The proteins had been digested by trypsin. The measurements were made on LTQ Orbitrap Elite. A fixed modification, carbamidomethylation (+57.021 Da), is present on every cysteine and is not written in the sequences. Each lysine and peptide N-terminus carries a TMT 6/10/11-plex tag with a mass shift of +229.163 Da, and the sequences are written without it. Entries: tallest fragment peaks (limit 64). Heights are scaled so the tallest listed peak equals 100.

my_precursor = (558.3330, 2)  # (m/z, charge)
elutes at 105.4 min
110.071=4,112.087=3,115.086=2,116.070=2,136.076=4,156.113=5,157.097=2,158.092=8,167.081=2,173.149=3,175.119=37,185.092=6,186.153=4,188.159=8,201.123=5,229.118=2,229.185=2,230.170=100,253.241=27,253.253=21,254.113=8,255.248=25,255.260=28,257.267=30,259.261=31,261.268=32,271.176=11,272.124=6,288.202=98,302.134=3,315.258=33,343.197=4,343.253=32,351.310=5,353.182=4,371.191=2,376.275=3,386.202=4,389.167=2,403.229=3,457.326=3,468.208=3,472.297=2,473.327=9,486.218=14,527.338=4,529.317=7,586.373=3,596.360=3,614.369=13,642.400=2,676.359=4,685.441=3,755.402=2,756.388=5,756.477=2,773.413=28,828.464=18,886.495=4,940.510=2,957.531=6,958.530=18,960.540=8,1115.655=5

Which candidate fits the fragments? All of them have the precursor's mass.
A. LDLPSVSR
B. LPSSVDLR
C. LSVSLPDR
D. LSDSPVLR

B (LPSSVDLR). How many b and y ions does each candidate match? 3 for A, 9 for B, 3 for C and 5 for D.

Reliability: confident
Identified fragments:
* 112.087 = immonium R-NH3
* 158.092 = y1-NH3
* 175.119 = y1
* 230.170 = intact tag
* 254.113 = int PSS-H2O
* 271.176 = y2-NH3
* 272.124 = int PSS
* 288.202 = y2
* 302.134 = int SVD
* 315.258 = a1
* 343.253 = b1
* 371.191 = int PSSV
* 386.202 = y3-NH3
* 389.167 = int SSVD
* 403.229 = y3
* 486.218 = int PSSVD
* 527.338 = b3
* 586.373 = a4
* 596.360 = b4-H2O
* 614.369 = b4
* 676.359 = y6
* 755.402 = y7-H2O
* 756.388 = y7-NH3
* 773.413 = y7
* 828.464 = b6
* 1115.655 = precursor